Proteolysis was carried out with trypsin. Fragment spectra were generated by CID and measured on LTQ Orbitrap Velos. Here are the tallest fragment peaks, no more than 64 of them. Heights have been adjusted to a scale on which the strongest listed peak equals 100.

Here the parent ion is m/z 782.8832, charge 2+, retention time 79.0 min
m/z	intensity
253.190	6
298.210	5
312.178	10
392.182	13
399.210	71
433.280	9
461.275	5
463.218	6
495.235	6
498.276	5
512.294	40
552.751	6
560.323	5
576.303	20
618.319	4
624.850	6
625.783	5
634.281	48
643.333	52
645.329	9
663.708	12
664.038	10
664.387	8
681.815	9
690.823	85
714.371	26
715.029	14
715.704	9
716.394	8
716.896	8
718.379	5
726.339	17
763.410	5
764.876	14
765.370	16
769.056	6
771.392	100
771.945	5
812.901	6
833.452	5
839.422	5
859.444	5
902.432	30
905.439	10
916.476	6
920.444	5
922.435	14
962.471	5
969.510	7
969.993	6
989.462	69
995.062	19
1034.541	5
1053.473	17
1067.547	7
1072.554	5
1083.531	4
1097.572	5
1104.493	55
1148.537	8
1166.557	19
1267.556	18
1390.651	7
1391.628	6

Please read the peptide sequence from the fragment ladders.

The neutral mass is 1563.752 Da for the 2+ precursor at m/z 782.8832.

Beginning at water plus a proton (19.018), read the y ions from the C-terminus:
y2 312.178: +293.160 = maybe H + R; order not shown
y3 399.210: +87.032 = S
y4 512.294: +113.084 = L/I
y5 643.333: +131.039 = M
y6 714.371: +71.038 = A
y7 771.392: +57.021 = G
y8 902.432: +131.040 = M
y9 989.462: +87.030 = S
y10 1104.493: +115.031 = a gap consistent with D
y11 1267.556: +163.063 = Y
Delta mass, final y ion to intact peptide (MH+): 297.20 = residues left unassigned

Reading the b ions from the N-terminus, with a proton (1.007) as the start:
b(n) 298.210: +297.203 = residues left unassigned
b(n) 461.275: +163.065 = Y
b(n) 576.303: +115.028 = a gap consistent with D
b(n) 922.435: +346.132 = residues left unassigned
b(n) 1053.473: +131.038 = M
b(n) 1166.557: +113.084 = L/I
b(n) 1390.651: +224.094 = maybe H + S; order not shown
Beyond the last b ion, up to the whole peptide (MH+, less water): 156.10 = R

The complement of y 312.178 lies 137.06 from b 1390.651: H

That gives [297.203]Y[115.028]SMGAMLSHR; these steps do not settle the rest. L stands for leucine or isoleucine, which have the same mass.

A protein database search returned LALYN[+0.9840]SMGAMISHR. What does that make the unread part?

297.203 Da is LAL, whose residues add up to 297.205.
115.028 Da is N[+0.9840], whose residues add up to 115.027.
The whole peptide comes to 1563.754 Da, against 1563.752 measured.

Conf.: near certain, 99%
Ions assigned: 298.210 -> b3, 312.178 -> y2, 392.182 -> int LYN[+0.9840], 399.210 -> y3, 433.280 -> a4, 461.275 -> b4, 463.218 -> int ALYN[+0.9840], 495.235 -> y9++, 512.294 -> y4, 552.751 -> y10++, 576.303 -> b5, 634.281 -> y11++, 643.333 -> y5, 645.329 -> b6-H2O, 681.815 -> y12-H2O++, 690.823 -> y12++, 714.371 -> y6, 726.339 -> y13++, 771.392 -> y7, 902.432 -> y8, 922.435 -> b9, 989.462 -> y9, 1053.473 -> b10, 1104.493 -> y10, 1148.537 -> b11-H2O, 1166.557 -> b11, 1267.556 -> y11, 1390.651 -> b13